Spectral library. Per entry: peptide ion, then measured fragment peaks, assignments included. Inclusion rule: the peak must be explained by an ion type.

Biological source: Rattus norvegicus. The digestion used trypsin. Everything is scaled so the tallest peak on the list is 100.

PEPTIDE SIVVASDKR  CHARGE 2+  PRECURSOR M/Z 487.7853
- 143.118/2% <int(VA-CO)>
- 158.093/2% <y1-NH3>
- 171.113/2% <int(VA)>
- 171.149/17% <int(VV-CO)>
- 173.128/100% <a2>
- 175.119/22% <y1>
- 185.165/2% <int(IV-CO)>
- 199.144/6% <int(VV)>
- 201.123/53% <b2>
- 213.160/2% <int(IV)>
- 244.129/2% <int(DK)>
- 286.187/3% <y2-NH3>
- 300.192/15% <b3>
- 303.214/61% <y2>
- 338.191/3% <y6++>
- 387.728/2% <y7++>
- 401.214/2% <y3-NH3>
- 505.272/7% <y4>
- 576.310/31% <y5>
- 658.353/2% <y6-NH3>
- 675.378/30% <y6>
- 757.422/3% <y7-NH3>
- 774.446/28% <y7>
Est. probability: 99%